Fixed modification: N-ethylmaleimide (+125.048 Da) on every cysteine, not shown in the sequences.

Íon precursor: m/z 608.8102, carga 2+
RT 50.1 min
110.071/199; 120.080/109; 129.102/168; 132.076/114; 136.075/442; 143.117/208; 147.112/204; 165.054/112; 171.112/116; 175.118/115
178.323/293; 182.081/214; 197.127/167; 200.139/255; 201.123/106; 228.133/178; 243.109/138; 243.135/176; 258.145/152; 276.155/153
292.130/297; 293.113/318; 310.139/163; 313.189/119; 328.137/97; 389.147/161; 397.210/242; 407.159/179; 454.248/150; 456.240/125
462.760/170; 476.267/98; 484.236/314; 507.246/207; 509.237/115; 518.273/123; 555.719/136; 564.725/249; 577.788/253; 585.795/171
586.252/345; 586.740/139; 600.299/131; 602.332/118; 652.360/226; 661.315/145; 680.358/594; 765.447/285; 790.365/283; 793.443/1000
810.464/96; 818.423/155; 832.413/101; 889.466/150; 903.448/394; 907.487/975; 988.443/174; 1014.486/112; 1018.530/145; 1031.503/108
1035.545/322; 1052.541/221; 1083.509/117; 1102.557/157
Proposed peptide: VCRPVLNQY
ID confidence: 0.99
Mods: only the fixed ones; Chemical formula: C54H85N15O15S; Calculated monoisotopic mass: 1215.6070 Da; Error: -1.0 ppm; Bond coverage: 6 of 8; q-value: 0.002; Order not fixed by the main ion series: V1-C2, P4-V5
Annotation:
182.081 y1
310.139 y2
328.137 b2
484.236 b3
680.358 b5
793.443 b6
907.487 b7
454.248 b7++
1035.545 b8
518.273 b8++
292.130 y2-H2O
293.113 y2-NH3
407.159 y3-NH3
889.466 b7-H2O
1018.530 b8-NH3
456.240 a3
652.360 a5
765.447 a6
600.299 p-NH3++
136.075 imm. Y

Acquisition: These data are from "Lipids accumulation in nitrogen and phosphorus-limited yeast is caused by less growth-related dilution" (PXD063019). Organisms in this study: Yarrowia lipolytica and Rhodotorula toruloides. Sample conditions: strain: IFO0880; material: cells; method: label-free data-dependent acquisition, Orbitrap Fusion Lumos. enzyme=trypsin. The spectra were recorded with HCD fragmentation.